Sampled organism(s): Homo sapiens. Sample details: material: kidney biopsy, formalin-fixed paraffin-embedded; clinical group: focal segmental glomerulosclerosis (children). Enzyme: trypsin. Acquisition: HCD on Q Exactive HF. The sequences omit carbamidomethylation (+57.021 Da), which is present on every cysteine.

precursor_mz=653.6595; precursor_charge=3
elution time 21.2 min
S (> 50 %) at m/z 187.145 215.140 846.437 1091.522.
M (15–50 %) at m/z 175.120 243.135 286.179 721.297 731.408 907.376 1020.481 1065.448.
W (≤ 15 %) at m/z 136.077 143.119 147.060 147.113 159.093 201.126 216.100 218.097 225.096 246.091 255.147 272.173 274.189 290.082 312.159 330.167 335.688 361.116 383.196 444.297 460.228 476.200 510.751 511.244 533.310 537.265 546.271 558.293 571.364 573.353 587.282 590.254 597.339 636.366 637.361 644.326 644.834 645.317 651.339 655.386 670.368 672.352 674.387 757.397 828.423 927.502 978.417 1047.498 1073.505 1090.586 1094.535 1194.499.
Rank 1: AQSHSFPNYGLSHGLTSR (high)
Elemental formula: C85H127N27O27
Calculated mass: 1957.9395 Da
Share of listed intensity explained: 8%
Bond coverage: 7 of 17
Explained peaks: 136.08 [imm Y] | 175.12 [y1] | 335.69 [y6²⁺] | 533.31 [y5] | 651.34 [y12²⁺] | 670.37 [y6] | 757.40 [y7] | 927.50 [y9] | 1090.59 [y10]
Probable second peptide in the scan: IESAWMNGEDR, 2+, precursor 654.29. Ions: 243.14 [b2] | 330.17 [b3] | 590.25 [y5] | 721.30 [y6] | 907.38 [y7] | 978.42 [y8] | 1065.45 [y9] | 1194.50 [y10]